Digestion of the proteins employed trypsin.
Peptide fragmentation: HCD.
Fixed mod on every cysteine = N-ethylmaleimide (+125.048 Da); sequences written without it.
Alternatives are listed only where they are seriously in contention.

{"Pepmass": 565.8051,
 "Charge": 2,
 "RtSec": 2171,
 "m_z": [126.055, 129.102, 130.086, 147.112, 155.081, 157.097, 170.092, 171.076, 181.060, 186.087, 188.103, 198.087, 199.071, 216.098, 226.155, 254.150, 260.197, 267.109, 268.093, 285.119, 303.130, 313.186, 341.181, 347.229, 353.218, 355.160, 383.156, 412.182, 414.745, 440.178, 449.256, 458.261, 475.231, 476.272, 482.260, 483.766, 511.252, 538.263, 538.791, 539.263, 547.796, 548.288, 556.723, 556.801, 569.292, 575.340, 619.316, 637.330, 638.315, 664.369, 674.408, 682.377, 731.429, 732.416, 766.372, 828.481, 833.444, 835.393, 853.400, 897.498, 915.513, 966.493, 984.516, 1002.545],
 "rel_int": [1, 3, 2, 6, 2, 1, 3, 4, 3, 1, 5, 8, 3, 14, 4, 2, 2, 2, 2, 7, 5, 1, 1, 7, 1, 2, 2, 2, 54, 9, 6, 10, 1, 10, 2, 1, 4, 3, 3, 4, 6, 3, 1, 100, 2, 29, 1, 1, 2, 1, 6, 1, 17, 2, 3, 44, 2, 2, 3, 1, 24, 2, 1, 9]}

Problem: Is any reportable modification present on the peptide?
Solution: Negative.

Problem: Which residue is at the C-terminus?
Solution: Residue: lysine (K).

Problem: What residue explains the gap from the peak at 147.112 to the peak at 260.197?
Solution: Measured gap 113.085 versus residue mass 113.084: a match to leucine or isoleucine (L/I).

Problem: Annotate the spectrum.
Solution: y1 +K = 147.11 | y2 +L = 260.20 | y3 +S = 347.23 | y4 +E = 476.27 | y5 +V = 575.34 | y6 +V = 674.41 | y7 +G = 731.43 | y8 +P = 828.48 | y8 2+ = 414.75 | y9 +S = 915.51 | y9 2+ = 458.26 | y10 +S = 1002.55 | b2 +QS = 216.10 | b3 +S = 303.13 | y1-H2O = 129.10 | y1-NH3 = 130.09 | y9-H2O = 897.50 | y9-H2O 2+ = 449.26 | b2-H2O = 198.09 | b2-NH3 = 199.07 | b3-H2O = 285.12 | b4-NH3 = 383.16 | b5-NH3 = 440.18 | b6-H2O = 538.26 | b7-H2O = 637.33 | b7-NH3 = 638.32 | b8-H2O = 766.37 | b9-H2O = 853.40 | b10-H2O = 966.49 | a2 = 188.10 | parent-H2O 2+ = 556.80 | internal-PG = 155.08 | internal-GV = 157.10 | internal-PGV = 254.15 | internal-SPGV = 341.18 | internal-PGVV = 353.22 | internal-PGVVE = 482.26 | internal-PGVVES = 569.29

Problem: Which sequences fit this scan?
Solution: QSSPGVVESLK
Match confidence: 0.99

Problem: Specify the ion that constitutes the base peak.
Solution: At m/z 556.801: parent-H2O 2+, corresponding to the whole peptide after loss of water.

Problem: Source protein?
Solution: Isocitrate dehydrogenase [NAD] subunit 1, mitochondrial (Rt10032_c07g3058, A0A511KF91, Rhodotorula toruloides), residues 167 to 177 (not unique: other genes encoding it, 3).

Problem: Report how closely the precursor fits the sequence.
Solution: Computed m/z 565.8062, giving -2.0 ppm error.

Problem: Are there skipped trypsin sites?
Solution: Missed sites: 0.